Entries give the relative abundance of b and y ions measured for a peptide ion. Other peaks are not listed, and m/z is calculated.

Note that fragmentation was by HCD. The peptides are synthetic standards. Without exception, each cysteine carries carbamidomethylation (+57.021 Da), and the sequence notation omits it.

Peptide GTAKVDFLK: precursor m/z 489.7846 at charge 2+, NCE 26
147.113 ... 100 = y1
621.361 ... 89 = y5
410.750 ... 68 = y7^2
832.456 ... 66 = b8
572.304 ... 66 = b6
719.372 ... 64 = b7
820.493 ... 60 = y7
407.265 ... 57 = y3
749.456 ... 55 = y6
522.292 ... 30 = y4
260.197 ... 29 = y2
461.274 ... 27 = y8^2
375.231 ... 26 = y6^2
457.277 ... 21 = b5
159.076 ... 17 = b2
358.208 ... 8 = b4

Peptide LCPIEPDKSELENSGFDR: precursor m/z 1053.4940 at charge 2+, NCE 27
916.937 ... 100 = y16^2
1493.687 ... 37 = y13
274.122 ... 18 = b2
613.301 ... 14 = b5
747.347 ... 11 = y13^2
1832.866 ... 9 = y16
1622.729 ... 8 = y14
996.952 ... 8 = y17^2
1153.512 ... 8 = y10
175.119 ... 8 = y1
1281.607 ... 6 = y11
371.175 ... 5 = b3
811.868 ... 5 = y14^2
695.311 ... 4 = y6
484.259 ... 4 = b4
1282.635 ... 4 = b11
937.437 ... 4 = y8
824.353 ... 3 = y7
1066.480 ... 3 = y9
908.925 ... 3 = b16^2
825.381 ... 2 = b7
494.236 ... 2 = y4
1735.813 ... 2 = y15

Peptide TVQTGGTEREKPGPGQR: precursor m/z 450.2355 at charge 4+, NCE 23
533.273 ... 100 = y15^3
490.587 ... 28 = y14^3
201.123 ... 17 = b2
456.904 ... 9 = y13^3
684.853 ... 7 = y13^2
306.167 ... 5 = y6^2
611.326 ... 5 = y6
566.296 ... 4 = y16^3
735.376 ... 4 = y14^2
329.182 ... 2 = b3
430.230 ... 1 = b4
437.897 ... 1 = y12^3
514.273 ... 1 = y5
656.342 ... 1 = y12^2
512.786 ... 1 = y9^2
342.193 ... 1 = y9^3
370.214 ... 1 = y7^2
434.735 ... 1 = y8^2
229.130 ... 1 = y4^2
577.307 ... 1 = y10^2

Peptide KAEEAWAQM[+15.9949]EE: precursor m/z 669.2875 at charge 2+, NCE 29
715.341 ... 100 = b6
424.138 ... 97 = y3
914.437 ... 90 = b8
786.378 ... 75 = b7
531.240 ... 48 = b9^2
529.262 ... 44 = b5
148.060 ... 41 = y1
1061.472 ... 30 = b9
458.225 ... 28 = b4
623.234 ... 27 = y5
552.197 ... 26 = y4
393.693 ... 18 = b7^2
457.722 ... 18 = b8^2
329.182 ... 15 = b3
809.313 ... 14 = y6
200.139 ... 13 = b2
1190.515 ... 11 = b10
880.351 ... 5 = y7

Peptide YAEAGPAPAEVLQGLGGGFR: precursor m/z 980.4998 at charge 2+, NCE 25
1300.701 ... 100 = y13
763.410 ... 50 = y16^2
1468.791 ... 42 = y15
734.899 ... 40 = y15^2
798.928 ... 34 = y17^2
1525.812 ... 32 = y16
650.854 ... 27 = y13^2
660.299 ... 26 = b7
904.500 ... 21 = y9
493.252 ... 20 = y5
663.357 ... 20 = y7
863.450 ... 17 = y18^2
791.416 ... 16 = y8
1132.611 ... 14 = y11
364.150 ... 13 = b3
235.108 ... 11 = b2
435.187 ... 10 = b4
492.209 ... 10 = b5
1169.584 ... 10 = b12
1003.568 ... 10 = y10
1596.849 ... 6 = y17
828.389 ... 6 = b9
1297.642 ... 6 = b13
1371.738 ... 5 = y14
1056.500 ... 5 = b11
175.119 ... 3 = y1
606.336 ... 3 = y6
957.431 ... 3 = b10
1203.648 ... 3 = y12
1467.748 ... 2 = b15
589.262 ... 2 = b6
379.209 ... 2 = y3

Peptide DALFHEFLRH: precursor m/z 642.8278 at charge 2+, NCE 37
701.373 ... 100 = y5
838.432 ... 55 = y6
156.077 ... 52 = y1
187.071 ... 47 = b2
419.720 ... 47 = y6^2
300.155 ... 40 = b3
572.330 ... 35 = y4
351.190 ... 31 = y5^2
985.500 ... 30 = y7
493.254 ... 16 = y7^2
312.178 ... 9 = y2
584.283 ... 7 = b5
713.325 ... 6 = b6
549.796 ... 5 = y8^2
1098.584 ... 4 = y8
860.394 ... 3 = b7
585.314 ... 3 = y9^2
1129.579 ... 2 = b9
447.224 ... 2 = b4
973.478 ... 2 = b8

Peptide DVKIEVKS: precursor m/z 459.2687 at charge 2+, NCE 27
401.755 ... 100 = y7^2
352.221 ... 73 = y6^2
684.393 ... 67 = b6
703.435 ... 49 = y6
575.340 ... 45 = y5
585.324 ... 44 = b5
333.213 ... 28 = y3
234.145 ... 27 = y2
215.103 ... 21 = b2
406.747 ... 18 = b7^2
456.282 ... 18 = b4
462.256 ... 17 = y4
106.050 ... 10 = y1
343.198 ... 8 = b3
812.488 ... 5 = b7

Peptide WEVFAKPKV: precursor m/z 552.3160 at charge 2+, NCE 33
316.129 ... 100 = b2
788.503 ... 82 = y7
343.234 ... 72 = y3
689.434 ... 63 = y6
917.545 ... 36 = y8
542.366 ... 25 = y5
471.329 ... 19 = y4
415.198 ... 15 = b3
246.181 ... 11 = y2
118.086 ... 6 = y1
394.755 ... 6 = y7^2
345.221 ... 3 = y6^2
858.451 ... 2 = b7
633.303 ... 1 = b5

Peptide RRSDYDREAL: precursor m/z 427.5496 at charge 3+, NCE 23
258.138 ... 100 = b4^2
766.373 ... 42 = y6
397.183 ... 18 = b6^2
488.283 ... 9 = y4
132.102 ... 8 = y1
603.310 ... 6 = y5
339.670 ... 2 = b5^2
203.139 ... 2 = y2
881.400 ... 2 = y7
575.273 ... 2 = b9^2
562.770 ... 1 = y9^2
157.108 ... 1 = b2^2

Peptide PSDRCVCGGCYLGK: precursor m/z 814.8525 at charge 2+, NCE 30
204.134 ... 100 = y2
575.215 ... 72 = b10^2
656.747 ... 60 = b11^2
317.218 ... 53 = y3
1425.571 ... 52 = b12
1312.487 ... 50 = b11
665.297 ... 35 = y11^2
715.319 ... 27 = b6
1149.423 ... 27 = b10
480.282 ... 26 = y4
147.113 ... 26 = y1
989.393 ... 21 = b9
914.386 ... 21 = y8
1482.592 ... 19 = b13
754.355 ... 17 = y7
766.326 ... 14 = y13^2
875.350 ... 12 = b7
932.371 ... 12 = b8
713.289 ... 11 = b12^2
697.334 ... 10 = y6
456.220 ... 9 = b4
722.810 ... 8 = y12^2
1013.454 ... 8 = y9
495.200 ... 7 = b9^2
741.800 ... 5 = b13^2
438.179 ... 5 = b7^2
300.119 ... 5 = b3
640.312 ... 5 = y5

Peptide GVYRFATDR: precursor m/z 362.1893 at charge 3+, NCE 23
464.735 ... 100 = y7^2
391.194 ... 4 = y3
157.097 ... 4 = b2
455.725 ... 4 = b8^2
175.119 ... 4 = y1
383.204 ... 3 = y6^2
609.299 ... 2 = y5
462.231 ... 1 = y4
514.270 ... 1 = y8^2
290.146 ... 1 = y2
238.634 ... 1 = b4^2
196.100 ... 1 = y3^2
694.367 ... 1 = b6

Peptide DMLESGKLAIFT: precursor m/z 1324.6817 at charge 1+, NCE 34
874.434 ... 100 = b8
945.471 ... 86 = b9
247.075 ... 75 = b2
360.159 ... 69 = b3
489.201 ... 54 = b4
1058.555 ... 27 = b10
576.233 ... 26 = b5
761.350 ... 24 = b7
633.255 ... 20 = b6
692.434 ... 8 = y6
1205.623 ... 7 = b11
749.456 ... 7 = y7
836.488 ... 6 = y8
267.134 ... 4 = y2
1209.655 ... 2 = y11
965.530 ... 2 = y9
1078.614 ... 1 = y10
380.218 ... 1 = y3

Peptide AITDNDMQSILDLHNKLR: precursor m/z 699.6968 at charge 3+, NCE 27
956.981 ... 100 = y16^2
906.457 ... 23 = y15^2
848.944 ... 22 = y14^2
185.128 ... 16 = b2
734.409 ... 12 = y12^2
791.922 ... 9 = y13^2
668.888 ... 7 = y11^2
604.859 ... 5 = y10^2
1008.595 ... 4 = y8
895.511 ... 4 = y7
780.484 ... 3 = y6
175.119 ... 3 = y1
286.176 ... 3 = b3
1208.711 ... 3 = y10
530.341 ... 2 = y4
667.400 ... 2 = y5
515.246 ... 2 = b5
390.746 ... 1 = y6^2
561.343 ... 1 = y9^2
961.986 ... 1 = b17^2
1013.523 ... 1 = y17^2
448.259 ... 1 = y7^2
401.203 ... 1 = b4